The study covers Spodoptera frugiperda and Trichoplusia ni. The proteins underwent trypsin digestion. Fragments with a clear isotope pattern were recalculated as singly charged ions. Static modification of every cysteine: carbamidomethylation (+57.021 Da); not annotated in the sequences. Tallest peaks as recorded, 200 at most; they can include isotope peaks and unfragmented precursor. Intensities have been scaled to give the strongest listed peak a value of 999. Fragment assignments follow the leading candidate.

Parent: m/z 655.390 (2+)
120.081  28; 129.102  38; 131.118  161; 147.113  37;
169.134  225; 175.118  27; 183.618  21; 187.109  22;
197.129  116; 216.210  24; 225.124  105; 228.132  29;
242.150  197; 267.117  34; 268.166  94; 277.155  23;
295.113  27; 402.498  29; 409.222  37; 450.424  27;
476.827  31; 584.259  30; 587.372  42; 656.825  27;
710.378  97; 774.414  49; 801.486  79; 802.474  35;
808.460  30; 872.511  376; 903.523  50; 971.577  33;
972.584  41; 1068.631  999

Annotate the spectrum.
y1 +K: 147.113
y5: 587.372
y8 +AVD: 872.511
y9 +V: 971.577
y10 +P: 1068.631
b2 +LQ: 242.150
y1-H2O: 129.102
b2-NH3: 225.124
internal PV-CO: 169.134
internal PV: 197.129
internal PVA: 268.166
y9+i: 972.584

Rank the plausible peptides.
- LQPVAVDLDVIK [firm, 99%]

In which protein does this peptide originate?
Uncharacterized protein LOC118277469 isoform X1 (LOC118277469, A0A9R0EX24, Spodoptera frugiperda), residues 5980 to 5991; number of other genes with the same peptide: 2.

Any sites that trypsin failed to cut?
No missed cleavages.